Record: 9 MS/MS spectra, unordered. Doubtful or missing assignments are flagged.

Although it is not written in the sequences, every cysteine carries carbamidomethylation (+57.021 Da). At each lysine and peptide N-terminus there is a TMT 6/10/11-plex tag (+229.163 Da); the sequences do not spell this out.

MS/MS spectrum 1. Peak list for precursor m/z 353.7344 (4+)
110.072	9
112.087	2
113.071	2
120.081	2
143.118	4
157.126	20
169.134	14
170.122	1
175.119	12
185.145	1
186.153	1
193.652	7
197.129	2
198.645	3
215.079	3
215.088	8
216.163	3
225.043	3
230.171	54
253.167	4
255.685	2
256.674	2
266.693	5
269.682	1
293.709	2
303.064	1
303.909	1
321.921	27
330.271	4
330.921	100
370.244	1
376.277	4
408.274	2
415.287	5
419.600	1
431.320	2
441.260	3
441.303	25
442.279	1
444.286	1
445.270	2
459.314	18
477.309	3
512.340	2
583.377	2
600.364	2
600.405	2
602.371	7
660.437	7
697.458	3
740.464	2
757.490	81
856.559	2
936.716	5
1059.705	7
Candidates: none found

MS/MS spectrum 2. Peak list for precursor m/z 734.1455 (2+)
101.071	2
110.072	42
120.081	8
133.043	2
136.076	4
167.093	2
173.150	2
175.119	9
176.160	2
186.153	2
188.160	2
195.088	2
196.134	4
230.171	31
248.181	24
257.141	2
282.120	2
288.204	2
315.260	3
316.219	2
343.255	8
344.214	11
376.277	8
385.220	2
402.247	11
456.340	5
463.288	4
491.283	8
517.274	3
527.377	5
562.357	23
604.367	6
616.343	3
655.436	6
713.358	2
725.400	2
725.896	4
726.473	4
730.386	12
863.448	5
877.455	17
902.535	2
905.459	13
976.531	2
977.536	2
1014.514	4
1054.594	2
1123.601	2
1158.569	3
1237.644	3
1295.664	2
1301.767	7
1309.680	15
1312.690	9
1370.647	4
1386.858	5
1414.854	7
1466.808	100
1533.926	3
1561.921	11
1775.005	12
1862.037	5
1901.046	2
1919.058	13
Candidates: unassigned

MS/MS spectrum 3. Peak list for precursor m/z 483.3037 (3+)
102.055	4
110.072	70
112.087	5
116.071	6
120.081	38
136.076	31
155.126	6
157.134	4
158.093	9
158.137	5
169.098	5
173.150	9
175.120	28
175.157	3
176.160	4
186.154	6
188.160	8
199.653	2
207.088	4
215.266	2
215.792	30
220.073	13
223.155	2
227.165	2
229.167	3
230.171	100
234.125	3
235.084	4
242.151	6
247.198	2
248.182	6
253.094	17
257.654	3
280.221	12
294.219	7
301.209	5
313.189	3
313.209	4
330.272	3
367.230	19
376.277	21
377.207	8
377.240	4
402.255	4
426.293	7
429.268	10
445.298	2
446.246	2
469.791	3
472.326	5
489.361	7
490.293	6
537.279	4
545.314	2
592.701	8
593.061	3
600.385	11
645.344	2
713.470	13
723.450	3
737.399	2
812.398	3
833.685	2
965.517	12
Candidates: unidentified

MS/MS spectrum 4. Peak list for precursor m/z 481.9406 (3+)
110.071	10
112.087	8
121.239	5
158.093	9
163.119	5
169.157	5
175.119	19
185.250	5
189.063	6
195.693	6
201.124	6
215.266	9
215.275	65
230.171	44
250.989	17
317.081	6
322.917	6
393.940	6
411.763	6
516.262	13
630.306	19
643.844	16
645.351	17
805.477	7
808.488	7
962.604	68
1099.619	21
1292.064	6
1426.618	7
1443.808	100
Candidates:
1) DGNNPAKNR | 0.85
Ion assignments:
mz,ion
175.12,y1 +R
1099.62,y8
516.26,b3 +DGN
630.31,b4 +N
158.09,y1-NH3
1443.81,prec
112.09,imm R-NH3
230.17,intact tag

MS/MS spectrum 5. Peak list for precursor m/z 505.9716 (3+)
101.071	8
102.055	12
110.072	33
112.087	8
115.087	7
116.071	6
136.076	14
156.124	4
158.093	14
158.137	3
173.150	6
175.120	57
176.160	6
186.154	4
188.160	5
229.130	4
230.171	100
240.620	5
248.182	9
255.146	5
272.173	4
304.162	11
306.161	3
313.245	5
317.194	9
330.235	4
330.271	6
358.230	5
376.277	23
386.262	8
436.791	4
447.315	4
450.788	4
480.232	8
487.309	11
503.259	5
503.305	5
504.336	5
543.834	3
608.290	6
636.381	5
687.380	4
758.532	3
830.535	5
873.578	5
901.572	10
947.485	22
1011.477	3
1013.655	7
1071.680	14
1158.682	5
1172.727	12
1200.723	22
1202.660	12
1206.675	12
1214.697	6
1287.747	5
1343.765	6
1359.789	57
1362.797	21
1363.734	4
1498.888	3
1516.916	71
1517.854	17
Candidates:
1) QKNALGEAAR | 0.85
Ion assignments:
mz,ion
175.12,y1 +R
317.19,y3 +AA
503.26,y5 +GE
687.38,y7 +AL
1158.68,y9 +KN
358.23,b1 +Q
450.79,b4^2 +KNA
1013.66,b5 +L
158.09,y1-NH3
229.13,y2-NH3
330.24,a1
101.07,imm Q
102.06,imm E
112.09,imm R-NH3
230.17,intact tag

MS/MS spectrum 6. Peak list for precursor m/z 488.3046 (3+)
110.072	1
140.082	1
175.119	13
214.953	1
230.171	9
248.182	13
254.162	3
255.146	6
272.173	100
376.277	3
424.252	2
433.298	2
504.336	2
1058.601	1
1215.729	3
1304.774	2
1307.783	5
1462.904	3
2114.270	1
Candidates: none found

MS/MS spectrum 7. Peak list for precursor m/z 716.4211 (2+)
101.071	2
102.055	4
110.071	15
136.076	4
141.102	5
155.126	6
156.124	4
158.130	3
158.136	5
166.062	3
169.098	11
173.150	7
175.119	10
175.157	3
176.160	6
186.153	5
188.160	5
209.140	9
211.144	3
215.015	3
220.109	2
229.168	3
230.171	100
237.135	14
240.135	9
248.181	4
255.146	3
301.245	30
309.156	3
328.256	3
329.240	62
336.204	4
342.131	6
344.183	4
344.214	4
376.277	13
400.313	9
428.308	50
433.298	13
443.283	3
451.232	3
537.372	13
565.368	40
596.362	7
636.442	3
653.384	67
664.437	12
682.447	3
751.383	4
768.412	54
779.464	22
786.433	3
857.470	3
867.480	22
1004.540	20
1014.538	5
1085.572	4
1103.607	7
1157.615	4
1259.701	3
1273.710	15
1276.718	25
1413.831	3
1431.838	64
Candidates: no confident match

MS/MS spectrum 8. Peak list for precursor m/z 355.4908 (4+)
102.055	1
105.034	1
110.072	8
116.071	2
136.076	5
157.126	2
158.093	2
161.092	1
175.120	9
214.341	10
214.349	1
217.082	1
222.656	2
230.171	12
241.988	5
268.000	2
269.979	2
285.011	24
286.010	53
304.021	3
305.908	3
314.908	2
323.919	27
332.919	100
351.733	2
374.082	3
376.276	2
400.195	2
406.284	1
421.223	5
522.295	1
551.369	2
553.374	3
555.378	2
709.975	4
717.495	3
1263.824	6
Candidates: not identified

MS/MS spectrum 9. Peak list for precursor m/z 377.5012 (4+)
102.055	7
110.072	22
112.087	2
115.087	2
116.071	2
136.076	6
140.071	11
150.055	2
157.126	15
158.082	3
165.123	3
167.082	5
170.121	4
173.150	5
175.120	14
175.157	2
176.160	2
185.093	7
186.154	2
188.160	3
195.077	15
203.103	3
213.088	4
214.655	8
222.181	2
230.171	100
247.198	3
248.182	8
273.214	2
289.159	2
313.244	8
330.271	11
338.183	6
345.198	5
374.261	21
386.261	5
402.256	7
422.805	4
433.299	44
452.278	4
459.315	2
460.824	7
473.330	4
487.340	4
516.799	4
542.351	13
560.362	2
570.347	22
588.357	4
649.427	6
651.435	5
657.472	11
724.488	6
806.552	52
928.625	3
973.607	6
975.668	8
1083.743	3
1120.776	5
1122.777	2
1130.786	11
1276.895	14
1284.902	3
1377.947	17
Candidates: none found

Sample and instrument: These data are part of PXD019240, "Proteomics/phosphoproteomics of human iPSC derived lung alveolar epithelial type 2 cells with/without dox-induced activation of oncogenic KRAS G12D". The sample comes from Homo sapiens. The protease here was trypsin. The data come from Q Exactive HF-X. Peaks come from MaxQuant's processed lists, in which most multiply charged fragments are given as 1+.